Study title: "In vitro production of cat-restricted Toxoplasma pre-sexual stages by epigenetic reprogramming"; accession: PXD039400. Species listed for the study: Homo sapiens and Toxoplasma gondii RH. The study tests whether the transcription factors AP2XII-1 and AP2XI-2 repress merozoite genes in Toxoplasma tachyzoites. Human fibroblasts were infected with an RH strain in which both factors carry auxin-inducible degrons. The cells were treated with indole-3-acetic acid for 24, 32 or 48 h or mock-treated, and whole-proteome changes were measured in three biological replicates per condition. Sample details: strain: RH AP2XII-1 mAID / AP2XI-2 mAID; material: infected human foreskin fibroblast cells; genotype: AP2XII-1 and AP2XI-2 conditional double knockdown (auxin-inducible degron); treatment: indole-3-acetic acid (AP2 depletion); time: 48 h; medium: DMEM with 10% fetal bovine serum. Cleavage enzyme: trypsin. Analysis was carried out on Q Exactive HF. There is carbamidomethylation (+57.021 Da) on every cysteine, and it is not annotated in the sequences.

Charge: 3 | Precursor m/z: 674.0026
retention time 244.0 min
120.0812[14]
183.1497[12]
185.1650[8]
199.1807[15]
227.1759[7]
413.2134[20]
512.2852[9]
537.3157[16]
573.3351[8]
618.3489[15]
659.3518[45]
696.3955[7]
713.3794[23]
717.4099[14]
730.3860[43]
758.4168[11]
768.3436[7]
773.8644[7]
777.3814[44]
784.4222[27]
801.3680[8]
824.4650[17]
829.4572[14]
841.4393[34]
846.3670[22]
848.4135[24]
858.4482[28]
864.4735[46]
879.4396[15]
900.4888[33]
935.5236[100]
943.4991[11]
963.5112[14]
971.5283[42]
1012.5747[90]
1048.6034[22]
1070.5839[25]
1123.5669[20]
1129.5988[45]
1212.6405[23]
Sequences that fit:
#1 IIAGEEMM[Oxidation]SALQAFVHEK, low
#2 IIAGEEM[Oxidation]MSALQAFVHEK, low
Species: Toxoplasma gondii
Neutral mass: 2018.986 Da
Annotated peaks, assuming the first: y3 (413.21), y4 (512.29), y5 (659.35), y6 (730.39), y7 (858.45), y8 (971.53), y10 (1129.60), b2 (227.18), y11-CH4SO (1212.64), a2 (199.18), imm(F) (120.08)
Likely interfering peptide: EAPIAFVAELASK [z=2] - y6 (618.35), y7 (717.41), y9 (935.52), y10 (1048.60)